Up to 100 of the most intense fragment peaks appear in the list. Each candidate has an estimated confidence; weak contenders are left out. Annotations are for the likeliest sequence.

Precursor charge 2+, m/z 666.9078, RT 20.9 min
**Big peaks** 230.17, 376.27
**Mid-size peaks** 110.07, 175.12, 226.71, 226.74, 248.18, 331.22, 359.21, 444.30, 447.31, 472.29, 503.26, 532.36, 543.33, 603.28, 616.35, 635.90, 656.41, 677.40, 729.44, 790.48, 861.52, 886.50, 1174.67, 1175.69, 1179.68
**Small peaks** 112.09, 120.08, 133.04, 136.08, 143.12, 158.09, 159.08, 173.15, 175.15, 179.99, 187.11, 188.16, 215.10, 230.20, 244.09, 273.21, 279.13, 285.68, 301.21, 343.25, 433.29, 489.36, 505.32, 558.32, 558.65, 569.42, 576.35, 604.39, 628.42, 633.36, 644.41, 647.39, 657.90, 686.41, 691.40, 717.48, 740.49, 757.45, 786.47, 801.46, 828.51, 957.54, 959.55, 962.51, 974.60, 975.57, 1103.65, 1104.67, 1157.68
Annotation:
376.27,y1 +K[TMT6plex]
447.31,y2 +A
576.35,y3 +E
677.40,y4 +T
790.48,y5 +L
861.52,y6 +A
974.60,y7 +I
359.21,b1 +[TMT6plex]-E
472.29,b2 +I
543.33,b3 +A
656.41,b4 +L
757.45,b5 +T
886.50,b6 +E
957.54,b7 +A
331.22,a1
444.30,a2
628.42,a4
657.90,parent-18^2+
230.17,whole tag
Sequence: [TMT6plex]-EIALTEAK[TMT6plex]
Confidence: confident
Alternative assignments: n/a
Modified residues: a TMT 6/10/11-plex tag on the N-terminus and a TMT 6/10/11-plex tag on K8 | Formula: C54[13C]8H107N11[15N]2O18 | Calculated monoisotopic mass: 1331.8066 Da | Matched intensity: 44% | Bond coverage: 7 of 7 | Stretches of unproven order: none

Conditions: The sample material stems from Arabidopsis thaliana. Conditions of this sample: material: whole seedlings. The digesting enzyme was trypsin. Acquisition details: instrument Q Exactive, fragmentation HCD.